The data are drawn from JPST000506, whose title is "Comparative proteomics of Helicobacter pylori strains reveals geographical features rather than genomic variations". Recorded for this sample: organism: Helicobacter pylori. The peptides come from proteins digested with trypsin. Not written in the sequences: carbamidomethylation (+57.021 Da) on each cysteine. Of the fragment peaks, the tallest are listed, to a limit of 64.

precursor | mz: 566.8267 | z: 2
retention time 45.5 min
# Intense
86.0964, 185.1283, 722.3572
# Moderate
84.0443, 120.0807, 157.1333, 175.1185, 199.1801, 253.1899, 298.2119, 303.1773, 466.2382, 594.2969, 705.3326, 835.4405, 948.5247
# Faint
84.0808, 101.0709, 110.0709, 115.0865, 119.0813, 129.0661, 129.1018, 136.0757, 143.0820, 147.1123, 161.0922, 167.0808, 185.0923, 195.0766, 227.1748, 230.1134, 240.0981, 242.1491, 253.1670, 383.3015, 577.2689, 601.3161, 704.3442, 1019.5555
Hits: {"LALLQQYGAR": "99%"}
PTMs: none; Chemical formula: C51H85N15O14; Protein's organism: Helicobacter pylori; Measured neutral mass: 1131.639 Da
Fragment ions: y1 = 175.1185, y3 = 303.1773, y4 = 466.2382, y5 = 594.2969, y6 = 722.3572, y7 = 835.4405, y8 = 948.5247, y9 = 1019.5555, b2 = 185.1283, b3 = 298.2119, y5-17 = 577.2689, y6-17 = 705.3326, a2 = 157.1333, int(GA) = 129.0661, int(LL-28) = 199.1801, int(LL) = 227.1748, int(LQ) = 242.1491, imm(Q-17) = 84.0443, imm(L/I) = 86.0964, imm(Q) = 101.0709, imm(Y) = 136.0757